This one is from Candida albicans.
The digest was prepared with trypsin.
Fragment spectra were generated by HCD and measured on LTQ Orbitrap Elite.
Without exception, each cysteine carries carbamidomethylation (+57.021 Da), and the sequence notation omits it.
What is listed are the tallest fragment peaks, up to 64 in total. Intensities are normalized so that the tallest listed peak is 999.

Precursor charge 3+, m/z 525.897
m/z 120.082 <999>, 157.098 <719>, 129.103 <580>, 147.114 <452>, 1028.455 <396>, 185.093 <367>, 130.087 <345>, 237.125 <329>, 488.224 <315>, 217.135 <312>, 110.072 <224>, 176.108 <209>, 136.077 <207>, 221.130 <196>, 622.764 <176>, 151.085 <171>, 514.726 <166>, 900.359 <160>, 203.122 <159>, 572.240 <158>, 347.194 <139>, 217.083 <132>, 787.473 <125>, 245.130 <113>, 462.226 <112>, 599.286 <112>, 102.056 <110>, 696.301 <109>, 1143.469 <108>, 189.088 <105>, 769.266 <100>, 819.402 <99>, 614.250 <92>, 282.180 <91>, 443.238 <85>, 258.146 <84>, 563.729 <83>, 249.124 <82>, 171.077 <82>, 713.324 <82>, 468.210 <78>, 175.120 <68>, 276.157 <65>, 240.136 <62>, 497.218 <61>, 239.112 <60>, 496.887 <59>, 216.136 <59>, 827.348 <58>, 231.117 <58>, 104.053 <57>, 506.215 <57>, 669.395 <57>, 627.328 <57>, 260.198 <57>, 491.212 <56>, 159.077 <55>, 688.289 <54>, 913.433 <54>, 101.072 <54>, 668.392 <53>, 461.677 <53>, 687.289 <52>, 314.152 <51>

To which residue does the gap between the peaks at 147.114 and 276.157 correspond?
The gap comes to 129.043. The residue that fits is glutamate (E), residue mass 129.043.

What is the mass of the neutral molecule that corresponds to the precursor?
1574.669 Da, which is the difference m/z − 1.00728 multiplied by 3.

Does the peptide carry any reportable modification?
No, nothing to report.

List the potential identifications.
#1 SPFTDSNNNHDAEK | 99%

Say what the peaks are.
120.082 is Imm-F, 157.098 is a2, 129.103 is y1-H2O, 147.114 is y1, 1028.455 is y9, 185.093 is b2, 130.087 is y1-NH3, 217.135 is internal PF-CO, 110.072 is Imm-H, 221.130 is internal FT-CO, 622.764 is y11(2+), 514.726 is y9(2+), 572.240 is y10(2+), 347.194 is y3, 217.083 is internal TD, 245.130 is internal PF, 462.226 is y4, 599.286 is y5, 102.056 is Imm-E, 696.301 is y12(2+), 1143.469 is y10, 189.088 is internal TD-CO, 614.250 is y11-NH3(2+), 258.146 is y2-H2O, 563.729 is y10-NH3(2+), 249.124 is internal FT, 713.324 is y6, 276.157 is y2, 497.218 is y13(3+) 13C, 496.887 is y13(3+), 506.215 is y9-NH3(2+), 687.289 is y12-H2O(2+), 314.152 is b3-H2O